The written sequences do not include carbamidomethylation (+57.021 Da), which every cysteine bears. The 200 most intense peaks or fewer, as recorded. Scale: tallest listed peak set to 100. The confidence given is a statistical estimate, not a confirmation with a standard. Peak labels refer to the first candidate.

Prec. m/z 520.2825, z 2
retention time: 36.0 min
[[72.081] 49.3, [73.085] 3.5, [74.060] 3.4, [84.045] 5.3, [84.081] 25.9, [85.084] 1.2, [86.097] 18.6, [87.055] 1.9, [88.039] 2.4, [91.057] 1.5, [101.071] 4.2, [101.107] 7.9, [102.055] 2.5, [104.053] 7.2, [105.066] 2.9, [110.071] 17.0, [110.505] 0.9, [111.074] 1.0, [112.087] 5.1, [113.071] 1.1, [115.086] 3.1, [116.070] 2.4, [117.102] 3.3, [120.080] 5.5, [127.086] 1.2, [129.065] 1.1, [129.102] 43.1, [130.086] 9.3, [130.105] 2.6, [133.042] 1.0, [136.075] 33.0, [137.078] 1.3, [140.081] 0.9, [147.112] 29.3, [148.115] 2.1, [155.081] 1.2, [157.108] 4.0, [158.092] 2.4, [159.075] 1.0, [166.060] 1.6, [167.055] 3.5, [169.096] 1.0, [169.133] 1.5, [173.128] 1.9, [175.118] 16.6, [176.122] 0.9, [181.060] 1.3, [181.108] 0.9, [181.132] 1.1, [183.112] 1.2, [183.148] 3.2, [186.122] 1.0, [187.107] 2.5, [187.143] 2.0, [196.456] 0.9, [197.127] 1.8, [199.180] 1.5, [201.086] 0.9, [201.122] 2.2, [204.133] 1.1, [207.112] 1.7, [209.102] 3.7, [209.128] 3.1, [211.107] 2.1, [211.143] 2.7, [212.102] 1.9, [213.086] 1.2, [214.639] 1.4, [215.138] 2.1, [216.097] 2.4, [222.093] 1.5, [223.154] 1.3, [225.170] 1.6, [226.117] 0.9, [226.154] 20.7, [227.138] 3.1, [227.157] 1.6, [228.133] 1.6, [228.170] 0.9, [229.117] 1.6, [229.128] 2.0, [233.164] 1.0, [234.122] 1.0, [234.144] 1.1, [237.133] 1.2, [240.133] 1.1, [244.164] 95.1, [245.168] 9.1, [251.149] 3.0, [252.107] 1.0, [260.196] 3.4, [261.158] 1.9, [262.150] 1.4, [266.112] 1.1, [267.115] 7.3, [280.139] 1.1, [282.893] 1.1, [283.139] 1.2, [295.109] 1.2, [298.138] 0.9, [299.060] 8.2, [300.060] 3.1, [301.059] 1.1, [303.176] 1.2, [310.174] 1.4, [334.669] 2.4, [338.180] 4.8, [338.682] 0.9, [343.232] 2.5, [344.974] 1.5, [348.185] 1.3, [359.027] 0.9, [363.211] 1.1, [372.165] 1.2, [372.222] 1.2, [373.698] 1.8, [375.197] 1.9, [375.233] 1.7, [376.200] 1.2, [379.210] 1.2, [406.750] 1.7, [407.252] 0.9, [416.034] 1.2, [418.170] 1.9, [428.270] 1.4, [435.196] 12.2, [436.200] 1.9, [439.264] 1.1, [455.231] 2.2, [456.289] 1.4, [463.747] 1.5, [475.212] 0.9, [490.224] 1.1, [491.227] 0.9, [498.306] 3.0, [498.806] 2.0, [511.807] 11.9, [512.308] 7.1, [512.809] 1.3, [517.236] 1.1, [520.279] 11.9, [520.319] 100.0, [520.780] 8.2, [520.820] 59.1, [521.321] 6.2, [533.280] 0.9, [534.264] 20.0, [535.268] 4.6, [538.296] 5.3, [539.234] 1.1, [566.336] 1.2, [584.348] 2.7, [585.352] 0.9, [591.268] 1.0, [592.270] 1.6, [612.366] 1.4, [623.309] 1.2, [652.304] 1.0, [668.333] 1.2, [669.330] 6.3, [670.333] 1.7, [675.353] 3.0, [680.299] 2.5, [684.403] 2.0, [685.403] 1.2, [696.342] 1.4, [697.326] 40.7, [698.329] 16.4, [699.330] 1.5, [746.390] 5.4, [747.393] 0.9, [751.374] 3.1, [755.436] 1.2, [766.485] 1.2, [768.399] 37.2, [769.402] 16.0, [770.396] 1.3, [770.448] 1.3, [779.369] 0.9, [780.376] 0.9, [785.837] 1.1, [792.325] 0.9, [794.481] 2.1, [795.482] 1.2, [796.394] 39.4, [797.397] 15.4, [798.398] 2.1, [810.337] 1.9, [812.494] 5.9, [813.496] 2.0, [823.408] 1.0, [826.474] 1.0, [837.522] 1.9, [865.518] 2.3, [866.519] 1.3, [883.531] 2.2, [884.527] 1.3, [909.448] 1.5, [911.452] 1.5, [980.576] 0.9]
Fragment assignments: 147.112 (y1), 244.164 (y2), 343.232 (y3), 435.196 (b3), 534.264 (b4), 697.326 (b5), 796.394 (b6), 129.102 (y1-H2O), 130.086 (y1-NH3), 226.154 (y2-H2O), 227.138 (y2-NH3), 418.170 (b3-NH3), 517.236 (b4-NH3), 680.299 (b5-NH3), 779.369 (b6-NH3), 669.330 (a5), 768.399 (a6), 520.279 (precursor^2+), 169.133 (VP-CO internal), 197.127 (VP internal), 72.081 (V immonium), 84.081 (K-NH3 immonium), 88.039 (D immonium), 101.107 (K immonium), 112.087 (R-NH3 immonium), 136.075 (Y immonium), 73.085 (V immonium isotope), 85.084 (K-NH3 immonium isotope), 130.105 (y1-H2O isotope), 137.078 (Y immonium isotope), 148.115 (y1 isotope), 227.157 (y2-H2O isotope), 245.168 (y2 isotope), 436.200 (b3 isotope), 520.780 (precursor^2+ isotope), 535.268 (b4 isotope), 670.333 (a5 isotope), 698.329 (b5 isotope), 699.330 (b5 2nd isotope), 769.402 (a6 isotope), 797.397 (b6 isotope), 798.398 (b6 2nd isotope)
Peptide matches:
  RYDVYVPK, 0.99
Modifications: none; Formula: C49H74N12O13; Intensity explained: 53%; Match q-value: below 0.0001; From protein: Thyroxine-binding globulin (LOC115581111, A0A671VZP5); Neutral mass: 1038.550 Da; Residues the ladder does not order: R1-D3

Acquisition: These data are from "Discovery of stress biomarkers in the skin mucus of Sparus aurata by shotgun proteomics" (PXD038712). Sample: Sparus aurata. Protein digestion was performed with trypsin. Run on Q Exactive.